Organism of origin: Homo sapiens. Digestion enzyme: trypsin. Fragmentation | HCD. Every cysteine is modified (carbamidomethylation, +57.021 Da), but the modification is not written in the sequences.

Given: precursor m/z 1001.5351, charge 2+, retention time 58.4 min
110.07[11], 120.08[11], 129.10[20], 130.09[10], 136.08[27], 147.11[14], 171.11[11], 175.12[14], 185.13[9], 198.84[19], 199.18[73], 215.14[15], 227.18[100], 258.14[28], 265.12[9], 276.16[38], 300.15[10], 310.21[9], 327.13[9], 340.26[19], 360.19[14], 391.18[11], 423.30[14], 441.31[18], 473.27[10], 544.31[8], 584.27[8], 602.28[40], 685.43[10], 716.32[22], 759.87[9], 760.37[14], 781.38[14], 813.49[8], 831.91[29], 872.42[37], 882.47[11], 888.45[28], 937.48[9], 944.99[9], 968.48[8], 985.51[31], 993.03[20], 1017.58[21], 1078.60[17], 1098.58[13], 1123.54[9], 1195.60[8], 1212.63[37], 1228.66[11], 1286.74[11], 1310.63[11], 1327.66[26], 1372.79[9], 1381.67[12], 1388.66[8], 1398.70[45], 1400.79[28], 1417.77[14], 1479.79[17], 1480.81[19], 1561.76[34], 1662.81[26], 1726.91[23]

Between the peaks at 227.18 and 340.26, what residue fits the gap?
Observed 113.08, residue mass 113.08, matched to leucine or isoleucine (L/I).

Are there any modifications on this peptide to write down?
The answer is no.

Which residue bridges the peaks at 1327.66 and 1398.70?
With a residue mass of 71.04, alanine (A) matches the gap of 71.04.

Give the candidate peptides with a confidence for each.
  LLLTYADNILRNPNDEK, very strong

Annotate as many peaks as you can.
147.11 → y1
276.16 → y2
391.18 → y3
602.28 → y5
716.32 → y6
872.42 → y7
985.51 → y8
1098.58 → y9
1212.63 → y10
1327.66 → y11
1398.70 → y12
1561.76 → y13
781.38 → y13²⁺
1662.81 → y14
831.91 → y14²⁺
888.45 → y15²⁺
944.99 → y16²⁺
227.18 → b2
340.26 → b3
441.31 → b4
1286.74 → b11
1400.79 → b12
1726.91 → b15
129.10 → y1-H2O
130.09 → y1-NH3
258.14 → y2-H2O
584.27 → y5-H2O
968.48 → y8-NH3
1195.60 → y10-NH3
1310.63 → y11-NH3
1381.67 → y12-NH3
423.30 → b4-H2O
1480.81 → b13-NH3
199.18 → a2
1372.79 → a12
993.03 → parent-NH3²⁺
215.14 → LT internal
265.12 → TY internal
327.13 → PND internal
136.08 → imm. Y

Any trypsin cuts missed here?
1, C-terminal to R11.

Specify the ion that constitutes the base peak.
m/z 227.18 is due to b2, that is, the first 2 residues (LL), charge 1+.

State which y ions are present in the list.
y1, y2, y3, y5, y6, y7, y8, y9, y10, y11, y12, y13, y14, y15 and y16.